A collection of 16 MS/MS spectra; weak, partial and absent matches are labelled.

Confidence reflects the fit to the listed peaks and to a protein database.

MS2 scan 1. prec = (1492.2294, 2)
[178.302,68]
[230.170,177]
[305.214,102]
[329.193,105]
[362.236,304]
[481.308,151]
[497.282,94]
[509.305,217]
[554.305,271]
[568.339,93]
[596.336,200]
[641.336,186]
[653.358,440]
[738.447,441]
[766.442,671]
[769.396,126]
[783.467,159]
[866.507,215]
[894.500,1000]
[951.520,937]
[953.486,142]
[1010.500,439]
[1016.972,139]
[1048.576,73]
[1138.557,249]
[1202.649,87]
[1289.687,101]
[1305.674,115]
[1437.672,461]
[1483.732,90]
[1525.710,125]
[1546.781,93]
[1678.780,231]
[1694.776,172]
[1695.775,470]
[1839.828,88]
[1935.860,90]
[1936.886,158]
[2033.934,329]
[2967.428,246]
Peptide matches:
#1 [TMTpro]-GFSGLQGPPGSP[Oxidation]GSP[Oxidation]GEQGPSGASGPAGPR, moderate
#2 [TMTpro]-GFSGLQGPP[Oxidation]GSPGSP[Oxidation]GEQGPSGASGPAGPR, very low
Observed mass: 2982.444 Da
Peak assignments, taking the likeliest candidate:
894.500: b6
951.520: b7
766.442: b5
1437.672: y16
738.447: a5
653.358: b4
1010.500: y12
362.236: b1
554.305: y6
1138.557: y13
509.305: b2
866.507: a6
596.336: b3
641.336: y7
1694.776: y19
481.308: a2
953.486: y11
1016.972: y23(2+)
769.396: y9
329.193: y3
305.214: cleaved tag
1289.687: b11
497.282: y5
1546.781: b14
568.339: a3
1202.649: b10
1048.576: b8

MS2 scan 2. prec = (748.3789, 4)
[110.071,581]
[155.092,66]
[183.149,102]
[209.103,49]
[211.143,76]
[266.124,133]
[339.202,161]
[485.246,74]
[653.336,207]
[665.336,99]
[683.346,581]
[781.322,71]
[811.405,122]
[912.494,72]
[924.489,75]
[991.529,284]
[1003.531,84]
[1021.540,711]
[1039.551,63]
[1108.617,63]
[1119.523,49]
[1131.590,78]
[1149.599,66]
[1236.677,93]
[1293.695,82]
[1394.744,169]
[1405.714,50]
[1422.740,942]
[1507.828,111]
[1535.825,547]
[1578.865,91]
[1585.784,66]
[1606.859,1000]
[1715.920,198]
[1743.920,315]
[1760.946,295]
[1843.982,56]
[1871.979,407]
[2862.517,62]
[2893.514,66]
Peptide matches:
#1 [TMTpro]-QGHREPVQGEIAHQPLQPTGPS[Phospho]SR, low
#2 [TMTpro]-QGHREPVQGEIAHQPLQPTGPSS[Phospho]R, very low
Observed mass: 2989.486 Da
Peak assignments, taking the likeliest candidate:
1606.859: b12
1422.740: b10
1021.540: y10-H3PO4
110.071: immonium H
683.346: y7-H3PO4
1535.825: b11
1871.979: b14
1743.920: b13
991.529: b6-H2O
1715.920: a13
1394.744: a10
339.202: int. QPL
266.124: int. HQ
811.405: y8-H3PO4
1507.828: a11
183.149: int. PL-CO
1236.677: b8
1578.865: a12
1293.695: b9
211.143: int. PL
924.489: y9-H3PO4
485.246: y5-H3PO4
912.494: b5
781.322: y7
1149.599: y11-H3PO4
1108.617: b7
1843.982: a14
1405.714: b10-NH3
1119.523: y10
209.103: int. AH

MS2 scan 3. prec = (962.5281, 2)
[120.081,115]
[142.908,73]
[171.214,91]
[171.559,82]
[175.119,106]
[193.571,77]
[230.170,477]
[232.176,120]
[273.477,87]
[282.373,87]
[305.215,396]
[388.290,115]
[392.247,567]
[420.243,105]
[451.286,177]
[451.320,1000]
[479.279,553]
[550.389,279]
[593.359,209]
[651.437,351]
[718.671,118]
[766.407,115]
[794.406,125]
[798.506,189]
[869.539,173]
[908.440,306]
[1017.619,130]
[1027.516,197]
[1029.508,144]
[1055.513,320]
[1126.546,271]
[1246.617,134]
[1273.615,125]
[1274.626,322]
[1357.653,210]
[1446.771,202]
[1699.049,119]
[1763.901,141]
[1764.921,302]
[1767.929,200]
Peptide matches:
#1 [TMTpro]-SSPW[Dioxidation]NFAFTVK[TMTpro], high
Calculated monoisotopic mass: 1923.0387 Da
Intensity explained: 59%
Observed mass: 1923.042 Da
Peak assignments:
451.320: y1
392.247: b1
479.279: b2
305.215: cleaved tag
651.437: y3
1055.513: b6
908.440: b5
550.389: y2
1126.546: b7
1027.516: a6
798.506: y4
451.286: a2
869.539: y5
794.406: b4
1273.615: b8
766.407: a4
120.081: immonium F

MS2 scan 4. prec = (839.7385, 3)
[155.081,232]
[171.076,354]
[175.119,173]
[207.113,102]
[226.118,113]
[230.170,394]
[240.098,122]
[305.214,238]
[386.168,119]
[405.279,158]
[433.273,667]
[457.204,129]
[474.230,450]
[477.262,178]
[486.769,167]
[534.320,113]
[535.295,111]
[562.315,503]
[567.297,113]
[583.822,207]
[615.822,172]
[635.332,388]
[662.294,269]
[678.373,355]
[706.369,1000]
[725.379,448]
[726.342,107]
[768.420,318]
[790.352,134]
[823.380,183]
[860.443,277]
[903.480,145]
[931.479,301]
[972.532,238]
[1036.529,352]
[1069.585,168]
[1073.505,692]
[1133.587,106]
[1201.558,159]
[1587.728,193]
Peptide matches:
#1 [TMTpro]-GDTGAPGAP[Oxidation]GSQGAP[Oxidation]GLQGMP[Oxidation]GER, very low
Observed mass: 2516.194 Da
Peak assignments:
706.369: b5
1073.505: y10
474.230: y4
635.332: b4
678.373: a5
931.479: b8
860.443: b7
662.294: y6
305.214: cleaved tag
477.262: b2
175.119: y1
1201.558: y12
903.480: a8
790.352: y7
457.204: y4-NH3
386.168: int. P[Oxidation]GSQ
226.118: int. GAP

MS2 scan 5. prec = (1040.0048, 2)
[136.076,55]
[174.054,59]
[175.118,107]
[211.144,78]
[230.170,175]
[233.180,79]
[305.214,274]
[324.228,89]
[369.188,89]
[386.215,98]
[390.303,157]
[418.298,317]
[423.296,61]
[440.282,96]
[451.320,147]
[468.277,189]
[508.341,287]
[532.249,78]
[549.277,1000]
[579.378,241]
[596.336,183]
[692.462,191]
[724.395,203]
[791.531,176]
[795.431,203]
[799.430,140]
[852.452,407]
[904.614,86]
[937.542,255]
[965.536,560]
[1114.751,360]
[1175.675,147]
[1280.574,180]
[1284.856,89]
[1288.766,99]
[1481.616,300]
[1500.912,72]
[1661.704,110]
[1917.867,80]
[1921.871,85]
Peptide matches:
#1 [+304.2071]-IYW[+31.9898]PC[+45.9877]GLSIDYPNR, low
Observed mass: 2077.995 Da
Peak assignments:
549.277: y4
418.298: b1
1481.616: y12-NH3
305.214: cleaved tag
1280.574: y11
390.303: a1
799.430: b3
1661.704: y13
175.118: y1
386.215: y3
369.188: y3-NH3
532.249: y4-NH3
136.076: immonium Y

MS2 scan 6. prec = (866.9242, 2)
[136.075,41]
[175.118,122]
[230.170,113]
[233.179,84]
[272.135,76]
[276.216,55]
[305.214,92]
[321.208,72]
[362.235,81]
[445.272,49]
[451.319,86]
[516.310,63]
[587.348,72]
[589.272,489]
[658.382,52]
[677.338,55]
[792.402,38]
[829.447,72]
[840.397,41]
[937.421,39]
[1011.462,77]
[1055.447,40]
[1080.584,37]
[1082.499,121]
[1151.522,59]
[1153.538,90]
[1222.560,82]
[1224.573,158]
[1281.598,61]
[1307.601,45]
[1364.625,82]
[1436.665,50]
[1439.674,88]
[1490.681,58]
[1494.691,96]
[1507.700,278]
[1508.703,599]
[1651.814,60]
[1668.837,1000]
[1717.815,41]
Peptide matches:
#1 [TMTpro]-GM[Oxidation]AAAGNYAW[Dioxidation]VNR, high
Calculated monoisotopic mass: 1731.8323 Da
Intensity explained: 36%
Observed mass: 1731.834 Da
Peak assignments:
589.272: y4-NH3
1224.573: y11
175.118: y1
1082.499: y9
305.214: cleaved tag
1153.538: y10
362.235: b1
1011.462: y8
272.135: y2-NH3
587.348: b4-CH4SO
829.447: b7-CH4SO
516.310: b3-CH4SO
677.338: y5
658.382: b5-CH4SO
445.272: b2-CH4SO
136.075: immonium Y
840.397: y6
937.421: y7-NH3

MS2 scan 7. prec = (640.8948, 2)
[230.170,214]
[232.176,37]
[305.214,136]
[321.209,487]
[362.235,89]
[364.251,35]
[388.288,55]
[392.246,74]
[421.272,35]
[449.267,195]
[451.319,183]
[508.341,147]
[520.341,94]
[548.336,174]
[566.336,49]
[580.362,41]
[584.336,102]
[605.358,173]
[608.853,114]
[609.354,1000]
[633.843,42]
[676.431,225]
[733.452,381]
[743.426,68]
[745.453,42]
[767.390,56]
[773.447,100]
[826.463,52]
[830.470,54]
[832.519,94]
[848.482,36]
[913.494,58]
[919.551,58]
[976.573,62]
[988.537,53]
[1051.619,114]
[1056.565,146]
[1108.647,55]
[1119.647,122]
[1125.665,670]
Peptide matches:
#1 [TMTpro]-GSVGPAGK[TMTpro], very high
Calculated monoisotopic mass: 1279.7745 Da
Intensity explained: 37%
Observed mass: 1279.775 Da
Cleavage: one end was not made by the enzyme
Peak assignments:
733.452: y5
676.431: y4
449.267: b2
451.319: y1
548.336: b3
605.358: b4
508.341: y2
305.214: cleaved tag
773.447: b6
832.519: y6
520.341: a3
362.235: b1
919.551: y7
830.470: b7
745.453: a6
421.272: a2

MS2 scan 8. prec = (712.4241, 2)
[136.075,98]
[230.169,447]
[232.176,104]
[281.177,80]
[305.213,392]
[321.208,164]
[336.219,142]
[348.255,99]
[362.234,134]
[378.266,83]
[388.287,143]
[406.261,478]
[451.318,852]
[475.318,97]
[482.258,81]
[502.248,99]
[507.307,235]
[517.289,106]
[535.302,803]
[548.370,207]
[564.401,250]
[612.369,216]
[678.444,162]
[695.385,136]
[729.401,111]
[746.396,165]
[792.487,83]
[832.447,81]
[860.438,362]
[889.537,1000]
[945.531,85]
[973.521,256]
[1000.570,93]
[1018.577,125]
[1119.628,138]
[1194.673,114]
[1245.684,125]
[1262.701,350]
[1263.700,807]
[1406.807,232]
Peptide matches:
#1 [TMTpro]-TEPNNLK[TMTpro], very high
Calculated monoisotopic mass: 1422.8328 Da
Intensity explained: 58%
Observed mass: 1422.834 Da
Cleavage: one end was not made by the enzyme
Peak assignments:
889.537: y5
451.318: y1
535.302: b2
406.261: b1
305.213: cleaved tag
860.438: b5
973.521: b6
564.401: y2
507.307: a2
746.396: b4
678.444: y3
1018.577: y6
517.289: b2-H2O
1000.570: y6-H2O
945.531: a6
792.487: y4
378.266: a1
832.447: a5

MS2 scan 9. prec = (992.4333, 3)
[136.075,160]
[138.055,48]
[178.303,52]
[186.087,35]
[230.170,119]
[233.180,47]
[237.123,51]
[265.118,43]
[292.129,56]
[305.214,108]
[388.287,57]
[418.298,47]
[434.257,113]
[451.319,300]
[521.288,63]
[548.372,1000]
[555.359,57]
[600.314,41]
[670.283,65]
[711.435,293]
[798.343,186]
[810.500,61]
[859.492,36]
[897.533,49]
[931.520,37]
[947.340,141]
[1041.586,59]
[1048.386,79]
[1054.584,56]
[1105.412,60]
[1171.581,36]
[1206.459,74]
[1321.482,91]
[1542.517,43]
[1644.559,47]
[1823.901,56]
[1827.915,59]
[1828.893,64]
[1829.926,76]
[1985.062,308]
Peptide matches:
#1 [+304.2071]-ESC[+45.9877]QC[+45.9877]TGTDC[+45.9877]ATYQGSSVYPK[+304.2071] at M+1, high
Observed mass: 2974.278 Da (M+1 peak)
Peak assignments:
548.372: y2
451.319: y1
711.435: y3
798.343: b4
136.075: immonium Y
947.340: b5
434.257: b1
305.214: cleaved tag
1321.482: b9
1048.386: b6
1206.459: b8
670.283: b3
521.288: b2
810.500: y4
1105.412: b7
1041.586: y7
292.129: int. YQ
237.123: int. TY-CO
897.533: y5
265.118: int. TY
186.087: int. QG

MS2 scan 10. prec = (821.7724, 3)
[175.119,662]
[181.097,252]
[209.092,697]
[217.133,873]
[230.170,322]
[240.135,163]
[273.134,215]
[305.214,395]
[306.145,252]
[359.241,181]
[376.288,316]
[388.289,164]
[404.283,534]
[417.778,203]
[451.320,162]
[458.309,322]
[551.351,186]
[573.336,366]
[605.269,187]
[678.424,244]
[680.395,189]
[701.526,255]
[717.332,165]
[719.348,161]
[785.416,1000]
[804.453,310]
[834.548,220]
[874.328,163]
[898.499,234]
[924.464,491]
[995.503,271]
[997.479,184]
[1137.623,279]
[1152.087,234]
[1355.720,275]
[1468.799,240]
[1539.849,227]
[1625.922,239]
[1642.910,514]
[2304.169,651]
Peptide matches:
#1 [TMTpro]-VFEEDALSW[Trp->Kynurenin]EDK[TMTpro]LNR, high
Calculated monoisotopic mass: 2462.2938 Da
Intensity explained: 32%
Observed mass: 2462.295 Da
Peak assignments:
175.119: y1
404.283: b1
924.464: b5
305.214: cleaved tag
376.288: a1
1355.720: y8
995.503: b6
1468.799: y9
1539.849: y10
834.548: y4
417.778: y4(2+)
680.395: b3
551.351: b2

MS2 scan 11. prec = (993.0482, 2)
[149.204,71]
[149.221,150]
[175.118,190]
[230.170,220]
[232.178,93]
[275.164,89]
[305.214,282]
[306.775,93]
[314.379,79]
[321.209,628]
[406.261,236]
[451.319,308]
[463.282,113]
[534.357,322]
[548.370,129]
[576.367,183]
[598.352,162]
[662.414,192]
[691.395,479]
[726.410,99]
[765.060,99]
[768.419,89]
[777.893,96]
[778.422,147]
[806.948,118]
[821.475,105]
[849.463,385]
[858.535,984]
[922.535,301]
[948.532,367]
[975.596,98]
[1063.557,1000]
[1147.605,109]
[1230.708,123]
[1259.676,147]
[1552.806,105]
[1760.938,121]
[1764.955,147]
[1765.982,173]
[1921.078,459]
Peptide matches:
#1 [TMTpro]-TGLDSAVDPVQM[Oxidation]K[TMTpro], very high
Calculated monoisotopic mass: 1984.0796 Da
Intensity explained: 63%
Observed mass: 1984.082 Da
Cleavage: one end was not made by the enzyme
Peak assignments:
1063.557: b8
858.535: y5-CH4SO
691.395: b4
849.463: b6
948.532: b7
534.357: y2-CH4SO
451.319: y1
922.535: y5
305.214: cleaved tag
406.261: b1
662.414: y3-CH4SO
576.367: b3
598.352: y2
778.422: b5
1259.676: b10
548.370: a3
463.282: b2
726.410: y3

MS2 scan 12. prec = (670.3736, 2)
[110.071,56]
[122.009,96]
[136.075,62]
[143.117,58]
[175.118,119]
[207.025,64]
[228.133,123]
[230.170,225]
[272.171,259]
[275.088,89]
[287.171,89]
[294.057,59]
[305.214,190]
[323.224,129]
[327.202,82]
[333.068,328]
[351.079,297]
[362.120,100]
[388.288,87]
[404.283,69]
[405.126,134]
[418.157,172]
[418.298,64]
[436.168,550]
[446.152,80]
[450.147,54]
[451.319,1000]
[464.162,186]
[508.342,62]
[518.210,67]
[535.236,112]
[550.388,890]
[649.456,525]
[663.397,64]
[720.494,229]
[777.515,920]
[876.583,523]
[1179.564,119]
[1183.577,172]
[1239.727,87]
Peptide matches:
#1 C[+45.9877]GSGIVGAVVK[+304.2071], high
Observed mass: 1338.733 Da
Peak assignments:
451.319: y1
777.515: y5
550.388: y2
436.168: a5
649.456: y3
876.583: y6
333.068: b4-H2O
351.079: b4
720.494: y4
305.214: cleaved tag
464.162: b5
228.133: int. VGA
122.009: a1
327.202: int. GIVG
446.152: b5-H2O
207.025: b2
294.057: b3

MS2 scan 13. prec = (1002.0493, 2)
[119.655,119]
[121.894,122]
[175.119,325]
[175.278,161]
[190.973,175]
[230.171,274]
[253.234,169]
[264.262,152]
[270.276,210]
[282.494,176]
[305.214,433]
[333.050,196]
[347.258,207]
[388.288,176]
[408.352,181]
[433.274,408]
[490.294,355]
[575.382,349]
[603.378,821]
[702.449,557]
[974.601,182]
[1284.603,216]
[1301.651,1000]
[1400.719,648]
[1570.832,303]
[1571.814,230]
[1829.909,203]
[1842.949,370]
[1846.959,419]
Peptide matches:
#1 [TMTpro]-QGIVPAGLTENELW[Oxidation]R, very low
#2 [TMTpro]-QGIVP[Oxidation]AGLTENELWR, very low
Observed mass: 2002.084 Da
Peak assignments, taking the likeliest candidate:
1301.651: y11
603.378: b3
1400.719: y12
702.449: b4
305.214: cleaved tag
433.274: b1
490.294: b2
575.382: a3
175.119: y1
1570.832: y14

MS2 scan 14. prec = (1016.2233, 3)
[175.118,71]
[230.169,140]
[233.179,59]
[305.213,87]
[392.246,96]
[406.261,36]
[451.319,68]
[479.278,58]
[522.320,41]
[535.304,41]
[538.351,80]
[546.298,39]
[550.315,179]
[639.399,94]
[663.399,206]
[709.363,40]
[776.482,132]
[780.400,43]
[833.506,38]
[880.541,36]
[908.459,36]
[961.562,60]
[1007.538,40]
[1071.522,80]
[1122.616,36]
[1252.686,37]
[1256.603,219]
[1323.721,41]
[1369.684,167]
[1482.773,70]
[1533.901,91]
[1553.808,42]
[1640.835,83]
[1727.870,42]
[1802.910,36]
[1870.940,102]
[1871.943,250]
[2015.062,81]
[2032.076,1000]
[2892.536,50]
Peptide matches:
#1 [TMTpro]-TEELNK[TMTpro]EVASNTE[Dehydrated]MIQTSK[TMTpro], very low
#2 [TMTpro]-TEE[Dehydrated]LNK[TMTpro]EVASNTEMIQTSK[TMTpro], very low
#3 [TMTpro]-TEELNK[TMTpro]E[Dehydrated]VASNTEMIQTSK[TMTpro], very low
Observed mass: 3045.648 Da
Peak assignments, taking the likeliest candidate:
639.399: y3
305.213: cleaved tag
538.351: y2
451.319: y1
535.304: b2
880.541: y5
1122.616: y7
406.261: b1

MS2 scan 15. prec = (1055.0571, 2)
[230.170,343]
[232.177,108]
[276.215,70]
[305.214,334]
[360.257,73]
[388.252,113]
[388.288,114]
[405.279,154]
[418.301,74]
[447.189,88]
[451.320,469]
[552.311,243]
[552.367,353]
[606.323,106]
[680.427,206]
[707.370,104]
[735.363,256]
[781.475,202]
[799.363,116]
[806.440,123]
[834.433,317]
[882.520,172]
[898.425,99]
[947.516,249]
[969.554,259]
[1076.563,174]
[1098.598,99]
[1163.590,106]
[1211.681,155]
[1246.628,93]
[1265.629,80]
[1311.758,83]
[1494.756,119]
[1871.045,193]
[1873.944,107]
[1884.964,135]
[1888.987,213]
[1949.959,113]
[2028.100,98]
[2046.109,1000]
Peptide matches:
#1 [TMTpro]-M[Oxidation]W[Dioxidation]EVLESTTQTK[TMTpro], high
Calculated monoisotopic mass: 2108.0957 Da
Intensity explained: 50%
Observed mass: 2108.100 Da
Peak assignments:
451.320: y1
552.367: y2
305.214: cleaved tag
834.433: b4-CH4SO
969.554: y6
735.363: b3-CH4SO
947.516: b5-CH4SO
680.427: y3
781.475: y4
1076.563: b6-CH4SO
882.520: y5
1211.681: y8
799.363: b3
1163.590: b7-CH4SO
606.323: b2-CH4SO
898.425: b4
1098.598: y7
447.189: int. W[Dioxidation]EV

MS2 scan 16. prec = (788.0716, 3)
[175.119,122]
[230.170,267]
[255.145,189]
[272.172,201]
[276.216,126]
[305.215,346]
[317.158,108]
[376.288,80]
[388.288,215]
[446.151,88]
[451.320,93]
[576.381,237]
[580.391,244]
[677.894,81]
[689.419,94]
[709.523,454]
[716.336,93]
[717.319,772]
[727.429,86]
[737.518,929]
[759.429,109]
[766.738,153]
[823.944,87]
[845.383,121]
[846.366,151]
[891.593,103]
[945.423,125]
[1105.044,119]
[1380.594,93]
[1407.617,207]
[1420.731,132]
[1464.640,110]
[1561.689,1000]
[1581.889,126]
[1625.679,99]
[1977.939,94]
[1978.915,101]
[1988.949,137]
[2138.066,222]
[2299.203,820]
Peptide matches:
#1 [+304.2071]-K[+304.2071]PGP[+15.9949]GMN[-17.0265]GAVEPC[+45.9877]AQPR, very low
#2 [+304.2071]-K[+304.2071]PGPGM[+15.9949]N[-17.0265]GAVEPC[+45.9877]AQPR, very low
Observed mass: 2361.193 Da
Peak assignments, taking the likeliest candidate:
737.518: b1
717.319: y6
709.523: a1
305.215: cleaved tag
272.172: y2
255.145: y2-NH3
846.366: y7
945.423: y8
175.119: y1
891.593: b3
1625.679: y16
446.151: int. PC[+45.9877]AQ

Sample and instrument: The specimen is from Mus musculus. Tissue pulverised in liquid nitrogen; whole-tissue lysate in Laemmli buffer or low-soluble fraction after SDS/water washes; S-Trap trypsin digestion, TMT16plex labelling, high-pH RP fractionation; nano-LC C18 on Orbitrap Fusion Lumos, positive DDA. Digestion of the proteins employed trypsin. Measured on Orbitrap Fusion Lumos.